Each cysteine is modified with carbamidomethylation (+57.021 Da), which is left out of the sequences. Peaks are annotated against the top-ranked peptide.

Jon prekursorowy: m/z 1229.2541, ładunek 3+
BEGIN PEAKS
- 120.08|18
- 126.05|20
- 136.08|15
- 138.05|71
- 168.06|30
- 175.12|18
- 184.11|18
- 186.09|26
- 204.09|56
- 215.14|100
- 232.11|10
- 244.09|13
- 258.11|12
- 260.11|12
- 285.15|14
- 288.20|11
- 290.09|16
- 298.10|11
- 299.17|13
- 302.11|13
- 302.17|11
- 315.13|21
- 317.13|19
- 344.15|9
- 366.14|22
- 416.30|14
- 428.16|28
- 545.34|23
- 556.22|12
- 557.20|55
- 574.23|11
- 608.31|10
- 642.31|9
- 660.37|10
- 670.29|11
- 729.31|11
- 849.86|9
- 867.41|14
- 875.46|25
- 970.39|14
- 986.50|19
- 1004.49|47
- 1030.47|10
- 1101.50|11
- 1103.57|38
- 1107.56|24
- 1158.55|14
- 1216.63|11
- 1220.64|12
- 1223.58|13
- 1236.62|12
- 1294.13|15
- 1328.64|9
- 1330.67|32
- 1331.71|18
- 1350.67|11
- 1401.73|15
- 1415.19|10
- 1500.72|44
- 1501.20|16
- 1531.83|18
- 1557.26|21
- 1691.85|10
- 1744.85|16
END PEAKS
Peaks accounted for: 175.12 -> y1, 232.11 -> a2, 260.11 -> b2, 285.15 -> IGN internal, 288.20 -> y2, 299.17 -> LAN internal, 315.13 -> GQE internal, 317.13 -> b3, 344.15 -> IDD internal, 416.30 -> y3, 428.16 -> b4-NH3, 545.34 -> y4, 556.22 -> b5-H2O, 557.20 -> b5-NH3, 574.23 -> b5, 660.37 -> y5, 670.29 -> b6-NH3, 875.46 -> y7, 970.39 -> b9-NH3, 986.50 -> y8-H2O, 1004.49 -> y8, 1103.57 -> y9, 1107.56 -> y19(2+), 1216.63 -> y10, 1223.58 -> p-NH3(3+), 1330.67 -> y11, 1401.73 -> y12, 1744.85 -> y15
Putative peptide: QMGQEIGNELDEQNEIIDDLANLVENTDEKLR
Confidence in the match: 99%
Modifications: none
Chemical formula: C152H249N43O61S
Theoretical neutral mass: 3684.7425 Da
Error: -0.5 ppm
Intensity explained: 42%
Cleavages seen: 16 of 31
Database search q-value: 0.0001
Taxon: Mus musculus
Precursor neutral mass: 3684.740 Da
Order not shown by the fragments: Q1-M2, Q4-E5, I6-Q13, N14-I17, D18-L20, N26-T27

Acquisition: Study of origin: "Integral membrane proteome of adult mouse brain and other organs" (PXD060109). This one is from Mus musculus. Recorded for this sample: genotype: wild type; material: spleen; extract: integral membrane fraction (carbonate-extracted); time: adult. The peptides result from digestion with trypsin.